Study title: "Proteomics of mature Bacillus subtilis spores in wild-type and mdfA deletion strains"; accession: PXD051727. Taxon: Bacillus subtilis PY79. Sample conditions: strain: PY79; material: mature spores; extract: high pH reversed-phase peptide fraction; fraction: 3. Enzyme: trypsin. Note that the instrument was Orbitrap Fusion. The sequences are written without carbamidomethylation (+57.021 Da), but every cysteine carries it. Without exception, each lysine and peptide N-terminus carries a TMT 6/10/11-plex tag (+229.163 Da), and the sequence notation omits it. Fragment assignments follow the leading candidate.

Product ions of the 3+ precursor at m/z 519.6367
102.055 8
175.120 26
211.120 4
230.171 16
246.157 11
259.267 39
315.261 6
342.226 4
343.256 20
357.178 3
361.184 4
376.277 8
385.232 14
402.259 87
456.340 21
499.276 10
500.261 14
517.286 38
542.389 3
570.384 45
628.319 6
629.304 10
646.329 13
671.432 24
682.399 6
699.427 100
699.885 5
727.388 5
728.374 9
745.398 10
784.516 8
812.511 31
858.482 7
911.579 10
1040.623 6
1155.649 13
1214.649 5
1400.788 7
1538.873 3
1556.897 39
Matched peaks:
  175.120 y1+ +R
  402.259 y3+ +AR
  517.286 y4+ +N(+0.98)
  646.329 y5+ +E
  745.398 y6+ +V
  858.482 y7+ +I
  1214.649 y10+ +LNE
  343.256 b1+ +L
  456.340 b2+ +L
  570.384 b3+ +N
  699.427 b4+ +E
  812.511 b5+ +I
  911.579 b6+ +V
  1040.623 b7+ +E
  1155.649 b8+ +N(+0.98)
  385.232 y3-NH3+
  499.276 y4-H2O+
  500.261 y4-NH3+
  628.319 y5-H2O+
  629.304 y5-NH3+
  727.388 y6-H2O+
  728.374 y6-NH3+
  682.399 b4-NH3+
  315.261 a1+
  542.389 a3+
  671.432 a4+
  784.516 a5+
  1556.897 prec+
  357.178 int(LNE)
  102.055 immonium E
  230.171 cleaved tag
Proposed peptides:
1) LLNEIVEN(+0.98)ARR [secure, 99%]
Mods: deamidation on N8
Molecular formula: C64[13C]4H118N19[15N]O21
Theoretical neutral mass: 1555.8885 Da
Precursor error: -0.1 ppm
Backbone bonds with an ion: 9 of 10
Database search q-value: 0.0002
Residues whose order the peaks leave open: A9-R10